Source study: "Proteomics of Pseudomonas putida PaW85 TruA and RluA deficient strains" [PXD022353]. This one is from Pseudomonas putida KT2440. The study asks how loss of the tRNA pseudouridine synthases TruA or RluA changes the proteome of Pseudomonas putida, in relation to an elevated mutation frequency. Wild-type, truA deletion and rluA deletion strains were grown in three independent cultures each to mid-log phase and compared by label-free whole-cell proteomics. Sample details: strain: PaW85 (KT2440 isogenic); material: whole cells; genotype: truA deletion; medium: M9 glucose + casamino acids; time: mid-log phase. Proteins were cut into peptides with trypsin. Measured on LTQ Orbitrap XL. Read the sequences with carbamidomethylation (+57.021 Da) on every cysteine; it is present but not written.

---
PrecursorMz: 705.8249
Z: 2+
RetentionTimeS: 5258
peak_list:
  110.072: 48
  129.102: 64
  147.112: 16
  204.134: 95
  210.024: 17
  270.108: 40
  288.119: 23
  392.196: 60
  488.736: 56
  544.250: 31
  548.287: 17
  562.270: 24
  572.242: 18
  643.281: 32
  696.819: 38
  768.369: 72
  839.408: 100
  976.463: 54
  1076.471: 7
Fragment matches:
mz,ion
110.072,immonium H
129.102,y1-H2O+
147.112,y1+
204.134,y2+
270.108,b3-H2O+
288.119,b3+
392.196,y4+
488.736,y10++
544.250,a5+
548.287,y6+
562.270,y11++
572.242,b5+
643.281,b6+
696.819,prec-H2O++
768.369,y8+
839.408,y9+
976.463,y10+
1076.471,b11+
Leading candidate: GTEFHAGYGVGMGK (confident, 99%)
PTMs: none
Theoretical neutral mass: 1409.6398 Da
Precursor mass error: -3.2 ppm
Source protein: Large ribosomal subunit protein bL27 (rpmA, Q88Q09)
Protein positions: 42-55
Protein's organism: Pseudomonas putida
Precursor neutral mass: 1409.635 Da
Stretches of unproven order: G1-E3, G7-Y8, G9-V10